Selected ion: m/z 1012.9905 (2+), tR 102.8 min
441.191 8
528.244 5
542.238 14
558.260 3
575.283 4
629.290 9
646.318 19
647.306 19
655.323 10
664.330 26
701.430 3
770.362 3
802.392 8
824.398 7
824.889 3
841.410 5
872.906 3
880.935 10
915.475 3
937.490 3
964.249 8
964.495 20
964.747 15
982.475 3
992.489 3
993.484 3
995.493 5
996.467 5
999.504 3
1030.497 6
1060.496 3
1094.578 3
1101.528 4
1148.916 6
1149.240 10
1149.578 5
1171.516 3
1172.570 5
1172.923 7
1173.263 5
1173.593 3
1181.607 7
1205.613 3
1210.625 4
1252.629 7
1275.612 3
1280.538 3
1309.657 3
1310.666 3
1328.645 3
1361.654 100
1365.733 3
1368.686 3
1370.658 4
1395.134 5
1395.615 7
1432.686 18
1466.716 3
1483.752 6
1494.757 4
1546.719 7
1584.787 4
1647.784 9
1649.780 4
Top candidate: TYITNAPYADLFLTYCR
Match probability: 0.99
PTMs: none
Molecular formula: C94H137N21O27S
Theoretical neutral mass: 2023.9713 Da
Error: -2.4 ppm
Explained intensity: 58%
Order not shown by the fragments: T1-Y2, P7-Y8, Y15-R17
Ion assignments: [(441.191, "y3"), (542.238, "y4"), (655.323, "y5"), (802.392, "y6"), (915.475, "y7"), (1030.497, "y8"), (1101.528, "y9"), (1361.654, "y11"), (1432.686, "y12"), (1546.719, "y13"), (1647.784, "y14"), (824.398, "y14^2"), (880.935, "y15^2"), (664.330, "b6"), (995.493, "b9"), (1370.658, "b12"), (1483.752, "b13"), (1584.787, "b14"), (575.283, "b5-H2O"), (646.318, "b6-H2O"), (647.306, "b6-NH3"), (1466.716, "b13-NH3")]

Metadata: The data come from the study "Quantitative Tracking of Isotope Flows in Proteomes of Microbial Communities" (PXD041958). Sample conditions: organism: acid mine drainage microbial community; material: biofilm; time: time point 0; setting: laboratory bioreactor, 40 °C, aerobic. Proteins were subjected to digestion with trypsin. Data were collected with CID fragmentation on LTQ Orbitrap Velos.